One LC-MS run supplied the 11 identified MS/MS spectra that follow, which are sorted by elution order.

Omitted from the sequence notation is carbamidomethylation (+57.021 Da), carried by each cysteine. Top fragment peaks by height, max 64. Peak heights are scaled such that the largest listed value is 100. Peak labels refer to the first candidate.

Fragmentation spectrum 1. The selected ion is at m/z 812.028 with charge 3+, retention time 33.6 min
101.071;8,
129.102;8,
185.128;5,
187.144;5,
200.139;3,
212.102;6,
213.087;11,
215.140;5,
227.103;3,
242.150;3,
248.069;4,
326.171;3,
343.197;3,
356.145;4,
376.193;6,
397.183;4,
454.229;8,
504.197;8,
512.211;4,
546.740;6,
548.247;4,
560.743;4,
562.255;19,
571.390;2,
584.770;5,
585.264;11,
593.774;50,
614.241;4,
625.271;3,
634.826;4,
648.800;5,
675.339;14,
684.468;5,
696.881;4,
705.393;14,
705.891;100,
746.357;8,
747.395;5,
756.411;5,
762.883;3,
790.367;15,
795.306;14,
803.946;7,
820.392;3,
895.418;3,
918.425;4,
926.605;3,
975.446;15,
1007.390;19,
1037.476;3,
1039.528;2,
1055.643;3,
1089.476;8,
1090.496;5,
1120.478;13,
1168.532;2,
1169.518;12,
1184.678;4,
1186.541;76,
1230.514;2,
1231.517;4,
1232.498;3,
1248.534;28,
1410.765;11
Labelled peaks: 376.19 [y3]; 562.26 [y5]; 675.34 [y6]; 790.37 [y7]; 918.43 [y8]; 975.45 [y9]; 1089.48 [y10]; 1186.54 [y11]; 593.77 [y11(2+)]; 820.39 [y15(2+)]; 200.14 [b2]; 548.25 [b5]; 795.31 [b7]; 1007.39 [b9]; 504.20 [b9(2+)]; 1120.48 [b10]; 560.74 [b10(2+)]; 1248.53 [b11]; 1168.53 [y11-H2O]; 1169.52 [y11-NH3]; 584.77 [y11-H2O(2+)]; 585.26 [y11-NH3(2+)]; 648.80 [y12-H2O(2+)]; 1230.51 [b11-H2O]; 1231.52 [b11-NH3]; 212.10 [int. PN]; 213.09 [int. PD]; 242.15 [int. LQ]; 248.07 [int. CS]; 326.17 [int. PDL]; 397.18 [int. QPNG]; 454.23 [int. PDLQ]; 512.21 [int. PNGQD]; 101.07 [Imm-Q]
Peptide candidates:
#1 AKSTCSCPDLQPNGQDLGENSR	almost certain, 99%
Modified residues: only the fixed ones
Share of listed intensity explained: 62%
From protein: Nardilysin (NRDC, O43847)
Neutral mass: 2433.062 Da

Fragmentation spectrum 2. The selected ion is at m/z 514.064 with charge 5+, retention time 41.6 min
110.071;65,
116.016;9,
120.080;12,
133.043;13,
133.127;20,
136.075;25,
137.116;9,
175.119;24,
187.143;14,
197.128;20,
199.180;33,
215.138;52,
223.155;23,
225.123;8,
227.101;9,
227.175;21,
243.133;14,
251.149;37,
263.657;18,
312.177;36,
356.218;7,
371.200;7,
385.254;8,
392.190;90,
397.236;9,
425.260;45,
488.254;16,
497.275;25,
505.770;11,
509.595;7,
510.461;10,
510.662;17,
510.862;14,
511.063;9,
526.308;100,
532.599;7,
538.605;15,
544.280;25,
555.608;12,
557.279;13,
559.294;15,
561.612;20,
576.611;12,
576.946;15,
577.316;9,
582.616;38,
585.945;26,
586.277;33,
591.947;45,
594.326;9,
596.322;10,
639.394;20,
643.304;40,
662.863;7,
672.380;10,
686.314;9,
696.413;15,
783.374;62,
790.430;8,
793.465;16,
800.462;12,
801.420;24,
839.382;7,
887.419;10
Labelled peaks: 175.12 [y1]; 312.18 [y2]; 425.26 [y3]; 526.31 [y4]; 263.66 [y4(2+)]; 639.39 [y5]; 696.41 [y6]; 793.47 [y7]; 397.24 [y7(2+)]; 251.15 [b2]; 497.28 [b9(2+)]; 594.33 [b11(2+)]; 662.86 [b12(2+)]; 509.60 [b14(3+)]; 538.61 [b15(3+)]; 887.42 [b16(2+)]; 591.95 [b16(3+)]; 643.30 [b18(3+)]; 223.16 [a2]; 510.46 [p-H2O(5+)]; 510.66 [p-NH3(5+)]; 187.14 [int. LT-CO]; 197.13 [int. LT-H2O]; 215.14 [int. LT]; 110.07 [Imm-H]; 133.04 [Imm-C(cam)]; 510.86 [p-NH3(5+) M+1]; 511.06 [p-NH3(5+) M+2]
Peptide candidates:
#1 HLVSLTERGPPHSDSCPGLTLHR	almost certain, 99%
Modified residues: only the fixed ones
Share of listed intensity explained: 52%
From protein: Dual specificity protein phosphatase 23 (DUSP23, Q9BVJ7)
Neutral mass: 2565.284 Da

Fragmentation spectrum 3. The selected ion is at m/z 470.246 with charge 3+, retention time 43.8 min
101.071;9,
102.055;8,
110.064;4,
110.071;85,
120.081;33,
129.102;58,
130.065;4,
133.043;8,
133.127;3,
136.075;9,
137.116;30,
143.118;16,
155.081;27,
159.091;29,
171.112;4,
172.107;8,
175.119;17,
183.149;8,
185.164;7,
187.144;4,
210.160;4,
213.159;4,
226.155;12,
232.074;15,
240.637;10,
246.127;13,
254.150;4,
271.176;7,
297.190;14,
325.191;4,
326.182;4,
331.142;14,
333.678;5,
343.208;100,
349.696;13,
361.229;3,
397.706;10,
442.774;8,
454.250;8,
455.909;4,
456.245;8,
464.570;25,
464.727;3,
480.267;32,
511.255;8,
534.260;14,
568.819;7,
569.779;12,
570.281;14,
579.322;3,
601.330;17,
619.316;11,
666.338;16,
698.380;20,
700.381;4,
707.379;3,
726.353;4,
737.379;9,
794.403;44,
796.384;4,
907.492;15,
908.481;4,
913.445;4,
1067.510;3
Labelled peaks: 175.12 [y1]; 343.21 [y3]; 480.27 [y4]; 240.64 [y4(2+)]; 666.34 [y5]; 333.68 [y5(2+)]; 737.38 [y6]; 794.40 [y7]; 397.71 [y7(2+)]; 907.49 [y8]; 454.25 [y8(2+)]; 1067.51 [y9]; 534.26 [y9(2+)]; 569.78 [y10(2+)]; 619.32 [y11(2+)]; 172.11 [b1]; 271.18 [b2]; 326.18 [y3-NH3]; 254.15 [b2-NH3]; 726.35 [b7-NH3]; 464.57 [p-NH3(3+)]; 143.12 [int. VA-CO]; 171.11 [int. VA]; 232.07 [int. AC]; 331.14 [int. VAC]; 110.07 [Imm-H]; 133.04 [Imm-C(cam)]; 159.09 [Imm-W]; 570.28 [y10(2+) M+1]
Peptide candidates:
#1 [+43.0058]-KVACIGAWHPAR	almost certain, 99%
Modified residues: carbamylation on the N-terminus
Share of listed intensity explained: 60%
Neutral mass: 1407.716 Da

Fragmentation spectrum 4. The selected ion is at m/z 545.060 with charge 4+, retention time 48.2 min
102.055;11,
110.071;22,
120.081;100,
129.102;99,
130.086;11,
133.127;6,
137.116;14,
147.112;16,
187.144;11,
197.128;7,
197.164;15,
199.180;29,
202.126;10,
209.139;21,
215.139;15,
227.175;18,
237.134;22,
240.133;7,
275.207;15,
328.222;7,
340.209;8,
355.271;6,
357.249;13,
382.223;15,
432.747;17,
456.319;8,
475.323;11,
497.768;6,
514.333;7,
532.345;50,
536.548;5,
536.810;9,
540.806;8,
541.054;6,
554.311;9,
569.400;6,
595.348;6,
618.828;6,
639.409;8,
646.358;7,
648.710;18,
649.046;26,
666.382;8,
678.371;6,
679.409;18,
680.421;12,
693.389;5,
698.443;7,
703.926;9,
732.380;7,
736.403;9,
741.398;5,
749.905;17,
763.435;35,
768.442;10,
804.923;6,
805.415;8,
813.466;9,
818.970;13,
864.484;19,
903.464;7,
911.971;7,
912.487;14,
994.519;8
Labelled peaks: 147.11 [y1]; 275.21 [y2]; 475.32 [y4]; 532.35 [y5]; 679.41 [y6]; 340.21 [y6(2+)]; 994.52 [y10]; 497.77 [y10(2+)]; 554.31 [y11(2+)]; 618.83 [y12(2+)]; 804.92 [y15(2+)]; 911.97 [y17(2+)]; 355.27 [b3]; 456.32 [b4]; 569.40 [b5]; 698.44 [b6]; 813.47 [b7]; 749.91 [b14(2+)]; 129.10 [y1-H2O]; 130.09 [y1-NH3]; 357.25 [y3-NH3]; 514.33 [y5-H2O]; 903.46 [y17-NH3(2+)]; 680.42 [b6-H2O]; 741.40 [b14-NH3(2+)]; 540.81 [p-NH3(4+)]; 328.22 [int. LLT]; 102.06 [Imm-E]; 120.08 [Imm-F]; 541.05 [p-NH3(4+) M+1]
Peptide candidates:
#1 KLLTLEDKELGSGNFGTVKK	almost certain, 99%
Modified residues: none
Share of listed intensity explained: 53%
From protein: Tyrosine-protein kinase SYK (SYK, P43405)
Neutral mass: 2176.211 Da

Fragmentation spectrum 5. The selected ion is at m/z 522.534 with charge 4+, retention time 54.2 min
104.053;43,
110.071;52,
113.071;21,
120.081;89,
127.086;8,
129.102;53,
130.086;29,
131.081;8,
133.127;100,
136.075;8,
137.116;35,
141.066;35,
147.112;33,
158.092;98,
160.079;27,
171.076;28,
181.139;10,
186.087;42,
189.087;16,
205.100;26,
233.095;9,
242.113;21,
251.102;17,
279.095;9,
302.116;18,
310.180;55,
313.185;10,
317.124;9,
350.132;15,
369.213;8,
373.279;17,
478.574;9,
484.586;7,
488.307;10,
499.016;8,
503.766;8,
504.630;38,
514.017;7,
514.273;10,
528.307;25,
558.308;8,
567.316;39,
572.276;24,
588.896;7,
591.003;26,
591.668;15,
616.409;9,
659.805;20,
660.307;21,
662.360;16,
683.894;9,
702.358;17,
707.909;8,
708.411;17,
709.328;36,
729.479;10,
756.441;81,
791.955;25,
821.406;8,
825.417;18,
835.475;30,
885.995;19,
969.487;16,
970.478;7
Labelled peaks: 147.11 [y1]; 373.28 [y3]; 488.31 [y4]; 616.41 [y5]; 729.48 [y6]; 707.91 [y12(2+)]; 756.44 [y13(2+)]; 504.63 [y13(3+)]; 791.96 [y14(2+)]; 528.31 [y14(3+)]; 835.48 [y15(2+)]; 886.00 [y16(2+)]; 591.00 [y16(3+)]; 186.09 [b2]; 317.12 [b3]; 572.28 [b16(3+)]; 129.10 [y1-H2O]; 130.09 [y1-NH3]; 158.09 [a2]; 313.19 [int. PSK]; 104.05 [Imm-M]
Peptide candidates:
#1 NAMTSAPSKDQVQLKDLLK	almost certain, 99%
Modified residues: none
Share of listed intensity explained: 41%
From protein: Protein strawberry notch homolog 1 (SBNO1, A3KN83)
Neutral mass: 2086.107 Da

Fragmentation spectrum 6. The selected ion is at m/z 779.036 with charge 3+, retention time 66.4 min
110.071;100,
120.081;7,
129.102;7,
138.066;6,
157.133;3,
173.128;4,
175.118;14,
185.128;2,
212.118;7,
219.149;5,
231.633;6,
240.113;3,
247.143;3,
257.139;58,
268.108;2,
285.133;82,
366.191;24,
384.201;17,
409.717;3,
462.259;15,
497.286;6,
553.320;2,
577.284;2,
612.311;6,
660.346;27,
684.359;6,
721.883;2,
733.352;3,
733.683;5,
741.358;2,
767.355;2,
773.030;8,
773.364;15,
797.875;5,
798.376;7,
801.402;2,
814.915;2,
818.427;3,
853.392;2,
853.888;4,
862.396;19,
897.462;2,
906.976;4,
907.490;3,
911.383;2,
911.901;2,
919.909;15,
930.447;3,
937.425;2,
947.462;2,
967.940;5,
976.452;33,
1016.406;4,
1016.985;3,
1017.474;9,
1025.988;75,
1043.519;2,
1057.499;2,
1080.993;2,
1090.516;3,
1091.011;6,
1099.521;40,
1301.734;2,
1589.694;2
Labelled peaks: 175.12 [y1]; 462.26 [y3]; 231.63 [y3(2+)]; 577.28 [y4]; 818.43 [y6]; 409.72 [y6(2+)]; 947.46 [y7]; 660.35 [y10(2+)]; 797.88 [y12(2+)]; 862.40 [y13(2+)]; 919.91 [y14(2+)]; 976.45 [y15(2+)]; 1025.99 [y16(2+)]; 1099.52 [y17(2+)]; 733.35 [y17(3+)]; 285.13 [b2]; 384.20 [b3]; 497.29 [b4]; 612.31 [b5]; 741.36 [b6]; 1016.41 [b8]; 937.43 [b15(2+)]; 1080.99 [b17(2+)]; 801.40 [y6-NH3]; 930.45 [y7-NH3]; 1043.52 [y8-NH3]; 853.39 [y13-H2O(2+)]; 853.89 [y13-NH3(2+)]; 967.94 [y15-NH3(2+)]; 1016.99 [y16-H2O(2+)]; 1017.47 [y16-NH3(2+)]; 1090.52 [y17-H2O(2+)]; 1091.01 [y17-NH3(2+)]; 366.19 [b3-H2O]; 257.14 [a2]; 773.03 [p-H2O(3+)]; 773.36 [p-NH3(3+)]; 219.15 [int. FV-CO]; 247.14 [int. FV]; 110.07 [Imm-H]; 120.08 [Imm-F]; 733.68 [y17(3+) M+1]; 798.38 [y12(2+) M+1]
Peptide candidates:
#1 HFVLDECDKMLEQLDMRR	almost certain, 99%
Modified residues: only the fixed ones
Share of listed intensity explained: 91%
From protein: ATP-dependent RNA helicase DDX39A (DDX39A, O00148)
Neutral mass: 2334.086 Da

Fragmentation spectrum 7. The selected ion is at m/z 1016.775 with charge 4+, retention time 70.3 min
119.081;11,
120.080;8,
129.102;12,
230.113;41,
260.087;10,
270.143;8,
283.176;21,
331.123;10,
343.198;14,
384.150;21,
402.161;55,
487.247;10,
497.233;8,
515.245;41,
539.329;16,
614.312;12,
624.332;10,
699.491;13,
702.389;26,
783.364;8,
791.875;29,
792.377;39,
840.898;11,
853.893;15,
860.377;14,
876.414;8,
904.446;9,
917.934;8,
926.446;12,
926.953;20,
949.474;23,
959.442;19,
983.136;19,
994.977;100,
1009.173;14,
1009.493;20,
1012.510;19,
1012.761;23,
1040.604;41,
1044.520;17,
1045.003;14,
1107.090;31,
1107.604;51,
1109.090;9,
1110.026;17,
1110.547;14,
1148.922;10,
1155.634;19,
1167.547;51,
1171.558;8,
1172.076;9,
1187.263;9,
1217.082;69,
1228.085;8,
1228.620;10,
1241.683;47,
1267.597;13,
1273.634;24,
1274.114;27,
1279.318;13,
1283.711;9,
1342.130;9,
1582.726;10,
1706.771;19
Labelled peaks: 699.49 [y6]; 1040.60 [y9]; 1155.63 [y10]; 1283.71 [y11]; 1107.09 [y20(2+)]; 1241.68 [y23(2+)]; 230.11 [b2]; 343.20 [b3]; 1582.73 [b12]; 791.88 [b12(2+)]; 926.45 [b15(2+)]; 1273.63 [b33(3+)]; 783.36 [b12-NH3(2+)]; 917.93 [b15-NH3(2+)]; 994.98 [b17-NH3(2+)]; 1012.51 [p-NH3(4+)]; 270.14 [int. PAT]; 120.08 [Imm-F]; 792.38 [b12(2+) M+1]; 926.95 [b15(2+) M+1]; 1012.76 [p-NH3(4+) M+1]
Peptide candidates:
#1 TQLYDKQREEYQPATPGLGMFVEVKDPEDKVILAR	highly likely, 90%
Modified residues: none
Share of listed intensity explained: 40%
From protein: Transmembrane emp24 domain-containing protein 9 (TMED9, Q9BVK6)
Neutral mass: 4063.071 Da

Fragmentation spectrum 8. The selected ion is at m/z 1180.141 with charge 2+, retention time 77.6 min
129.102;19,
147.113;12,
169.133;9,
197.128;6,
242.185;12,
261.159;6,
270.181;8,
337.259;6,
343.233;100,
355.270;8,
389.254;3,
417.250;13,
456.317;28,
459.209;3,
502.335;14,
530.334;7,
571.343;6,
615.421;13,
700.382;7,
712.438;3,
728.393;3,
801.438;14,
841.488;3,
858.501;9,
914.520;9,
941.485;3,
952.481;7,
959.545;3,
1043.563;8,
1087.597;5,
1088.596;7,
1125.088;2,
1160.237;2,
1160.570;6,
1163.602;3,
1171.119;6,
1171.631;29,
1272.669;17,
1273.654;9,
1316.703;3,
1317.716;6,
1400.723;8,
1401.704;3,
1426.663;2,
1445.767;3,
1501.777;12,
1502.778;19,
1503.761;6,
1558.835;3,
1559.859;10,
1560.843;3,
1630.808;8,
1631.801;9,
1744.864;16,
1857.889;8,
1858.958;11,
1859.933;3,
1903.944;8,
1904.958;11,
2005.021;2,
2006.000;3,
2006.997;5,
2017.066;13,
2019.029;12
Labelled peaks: 147.11 [y1]; 343.23 [y3]; 456.32 [y4]; 571.34 [y5]; 700.38 [y6]; 801.44 [y7]; 914.52 [y8]; 1043.56 [y9]; 1171.63 [y10]; 1272.67 [y11]; 1400.72 [y12]; 1501.78 [y13]; 1630.81 [y14]; 1744.86 [y15]; 2005.02 [y17]; 242.19 [b2]; 355.27 [b3]; 502.34 [b4]; 615.42 [b5]; 858.50 [b7]; 959.55 [b8]; 1087.60 [b9]; 1316.70 [b11]; 1445.77 [b12]; 1558.84 [b13]; 1903.94 [b16]; 952.48 [b16(2+)]; 2017.07 [b17]; 129.10 [y1-H2O]; 337.26 [b3-H2O]; 712.44 [b6-NH3]; 841.49 [b7-NH3]; 1171.12 [p-H2O(2+)]; 169.13 [int. PV-CO]; 197.13 [int. PV]; 261.16 [int. LF]; 389.25 [int. KLF]; 459.21 [int. ITED]; 1088.60 [b9 M+1]; 1502.78 [y13 M+1]; 1631.80 [y14 M+1]; 1904.96 [b16 M+1]
Peptide candidates:
#1 LKLFLNETQTQEITEDIPVK	almost certain, 99%
Modified residues: none
Share of listed intensity explained: 79%
From protein: Isoleucine--tRNA ligase, cytoplasmic (IARS1, P41252)
Neutral mass: 2358.267 Da

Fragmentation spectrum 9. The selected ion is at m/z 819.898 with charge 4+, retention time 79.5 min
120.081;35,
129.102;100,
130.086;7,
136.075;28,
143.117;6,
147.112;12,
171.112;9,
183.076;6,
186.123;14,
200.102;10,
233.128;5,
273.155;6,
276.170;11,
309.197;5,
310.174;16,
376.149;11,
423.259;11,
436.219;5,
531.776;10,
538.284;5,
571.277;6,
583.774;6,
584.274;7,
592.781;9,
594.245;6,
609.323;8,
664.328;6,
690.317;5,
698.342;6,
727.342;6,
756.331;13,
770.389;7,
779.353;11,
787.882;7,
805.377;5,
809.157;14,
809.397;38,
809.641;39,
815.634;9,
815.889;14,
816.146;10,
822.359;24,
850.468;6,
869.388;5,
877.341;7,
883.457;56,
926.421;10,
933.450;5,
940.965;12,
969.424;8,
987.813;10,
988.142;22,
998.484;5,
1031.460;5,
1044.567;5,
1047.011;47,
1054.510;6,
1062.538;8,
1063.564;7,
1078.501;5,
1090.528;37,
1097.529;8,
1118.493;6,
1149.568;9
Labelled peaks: 147.11 [y1]; 310.17 [y2]; 423.26 [y3]; 538.28 [y4]; 609.32 [y5]; 850.47 [y7]; 1062.54 [y9]; 531.78 [y9(2+)]; 1149.57 [y10]; 883.46 [y15(2+)]; 940.97 [y16(2+)]; 998.48 [y17(2+)]; 1047.01 [y18(2+)]; 698.34 [y18(3+)]; 1090.53 [y19(2+)]; 727.34 [y19(3+)]; 933.45 [y24(3+)]; 987.81 [y25(3+)]; 594.25 [b5]; 822.36 [b7]; 969.42 [b8]; 1097.53 [b9]; 592.78 [b10(2+)]; 756.33 [b13(2+)]; 926.42 [b16(2+)]; 129.10 [y1-H2O]; 130.09 [y1-NH3]; 690.32 [b6-NH3]; 583.77 [b10-H2O(2+)]; 584.27 [b10-NH3(2+)]; 815.63 [p-NH3(4+)]; 186.12 [int. GK]; 276.17 [int. FK]; 120.08 [Imm-F]; 136.08 [Imm-Y]; 815.89 [p-NH3(4+) M+1]; 816.15 [p-NH3(4+) M+2]; 988.14 [y25(3+) M+1]
Peptide candidates:
#1 [+43.0058]-SGKYDLDFKSPDDPSRYISPDQLADLYK	almost certain, 98%
Modified residues: carbamylation on the N-terminus
Share of listed intensity explained: 72%
From protein: Alpha-enolase (ENO1, P06733)
Neutral mass: 3275.563 Da

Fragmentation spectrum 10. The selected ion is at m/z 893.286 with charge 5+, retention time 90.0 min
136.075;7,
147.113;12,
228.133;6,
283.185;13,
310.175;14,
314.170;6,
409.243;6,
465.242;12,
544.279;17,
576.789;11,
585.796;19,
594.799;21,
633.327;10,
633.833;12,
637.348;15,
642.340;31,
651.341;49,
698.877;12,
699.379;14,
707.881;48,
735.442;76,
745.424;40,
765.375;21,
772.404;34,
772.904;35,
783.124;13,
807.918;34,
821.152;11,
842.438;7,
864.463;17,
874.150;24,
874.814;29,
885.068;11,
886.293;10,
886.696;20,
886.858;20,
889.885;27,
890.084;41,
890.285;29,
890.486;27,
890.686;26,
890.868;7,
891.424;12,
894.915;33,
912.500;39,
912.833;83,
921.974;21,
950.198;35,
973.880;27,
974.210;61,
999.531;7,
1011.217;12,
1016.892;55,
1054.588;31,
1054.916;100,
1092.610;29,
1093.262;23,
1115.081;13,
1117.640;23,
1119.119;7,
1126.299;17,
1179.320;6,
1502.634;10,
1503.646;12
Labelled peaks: 147.11 [y1]; 310.18 [y2]; 409.24 [y3]; 735.44 [y12(2+)]; 1117.64 [y19(2+)]; 745.42 [y19(3+)]; 783.12 [y20(3+)]; 874.15 [y22(3+)]; 912.50 [y23(3+)]; 950.20 [y24(3+)]; 973.88 [y25(3+)]; 1016.89 [y26(3+)]; 1054.59 [y27(3+)]; 842.44 [b8]; 465.24 [b9(2+)]; 544.28 [b11(2+)]; 594.80 [b12(2+)]; 651.34 [b13(2+)]; 707.88 [b14(2+)]; 772.40 [b15(2+)]; 807.92 [b16(2+)]; 864.46 [b17(2+)]; 921.97 [b18(2+)]; 1115.08 [b21(2+)]; 585.80 [b12-H2O(2+)]; 642.34 [b13-H2O(2+)]; 698.88 [b14-H2O(2+)]; 699.38 [b14-NH3(2+)]; 889.89 [p-NH3(5+)]; 314.17 [int. LEA]; 136.08 [Imm-Y]; 772.90 [b15(2+) M+1]; 890.08 [p-NH3(5+) M+1]; 890.29 [p-NH3(5+) M+2]; 890.49 [p-NH3(5+) M+3]; 912.83 [y23(3+) M+1]; 974.21 [y25(3+) M+1]; 1054.92 [y27(3+) M+1]
Peptide candidates:
#1 VTRKDGNASGTTLLEALDCILPPTRPTDKPLRLPLQDVYK	highly likely, 90%
Modified residues: only the fixed ones
Share of listed intensity explained: 75%
Neutral mass: 4461.394 Da

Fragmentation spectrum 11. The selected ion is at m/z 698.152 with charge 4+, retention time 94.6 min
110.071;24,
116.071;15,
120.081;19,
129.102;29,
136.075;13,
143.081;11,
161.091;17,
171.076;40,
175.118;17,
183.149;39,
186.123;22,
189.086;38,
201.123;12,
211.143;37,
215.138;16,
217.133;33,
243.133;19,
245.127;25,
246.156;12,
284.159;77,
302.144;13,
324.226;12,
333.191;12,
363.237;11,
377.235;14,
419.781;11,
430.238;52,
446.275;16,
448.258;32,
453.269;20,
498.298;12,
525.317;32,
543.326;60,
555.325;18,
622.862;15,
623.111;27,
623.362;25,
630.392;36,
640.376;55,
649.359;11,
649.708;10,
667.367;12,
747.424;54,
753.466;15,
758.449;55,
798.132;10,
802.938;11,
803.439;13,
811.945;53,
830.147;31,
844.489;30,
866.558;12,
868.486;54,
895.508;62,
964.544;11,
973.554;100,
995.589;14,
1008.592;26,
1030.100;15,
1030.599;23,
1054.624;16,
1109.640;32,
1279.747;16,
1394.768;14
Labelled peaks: 175.12 [y1]; 246.16 [y2]; 630.39 [y6]; 758.45 [y7]; 895.51 [y8]; 448.26 [y8(2+)]; 1008.59 [y9]; 1109.64 [y10]; 555.33 [y10(2+)]; 1279.75 [y12]; 640.38 [y12(2+)]; 1394.77 [y13]; 747.42 [y14(2+)]; 811.95 [y15(2+)]; 868.49 [y16(2+)]; 973.55 [y18(2+)]; 1030.10 [y19(2+)]; 830.15 [y23(3+)]; 622.86 [y23(4+)]; 189.09 [b2]; 844.49 [b8]; 1054.62 [b10]; 802.94 [y15-H2O(2+)]; 803.44 [y15-NH3(2+)]; 964.54 [y18-H2O(2+)]; 171.08 [b2-H2O]; 284.16 [b3-H2O]; 161.09 [a2]; 183.15 [int. LP-CO]; 186.12 [int. GK]; 201.12 [int. SL]; 211.14 [int. LP]; 215.14 [int. TL]; 217.13 [int. PF-CO]; 243.13 [int. LE]; 245.13 [int. PF]; 324.23 [int. IPI]; 333.19 [int. FGK]; 446.28 [int. FGKI]; 453.27 [int. PILE]; 543.33 [int. PFGKI]; 667.37 [int. PILEVD]; 110.07 [Imm-H]; 120.08 [Imm-F]; 623.11 [y23(4+) M+1]; 623.36 [y23(4+) M+2]; 1030.60 [y19(2+) M+1]
Peptide candidates:
#1 STLPFGKIPILEVDGLTLHQSLAIAR	almost certain, 99%
Modified residues: none
Share of listed intensity explained: 83%
From protein: Hematopoietic prostaglandin D synthase (HPGDS, O60760)
Neutral mass: 2788.579 Da

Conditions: The sample was obtained from Homo sapiens. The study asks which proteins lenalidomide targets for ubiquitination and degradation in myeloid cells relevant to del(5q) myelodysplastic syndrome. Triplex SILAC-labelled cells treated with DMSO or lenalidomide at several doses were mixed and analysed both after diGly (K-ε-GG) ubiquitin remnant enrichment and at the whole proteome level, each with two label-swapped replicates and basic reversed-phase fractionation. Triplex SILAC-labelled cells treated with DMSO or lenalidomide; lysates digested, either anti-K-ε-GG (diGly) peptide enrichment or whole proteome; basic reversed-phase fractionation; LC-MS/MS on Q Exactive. Sample details: extract: whole proteome; method: triplex SILAC (light/medium/heavy), basic reversed-phase fractionation, Q Exactive; silac mix: light lenalidomide 1 uM, medium lenalidomide 10 uM, heavy DMSO; fraction: 11. The protein sample was treated with trypsin for digestion. MS/MS fragmentation: HCD.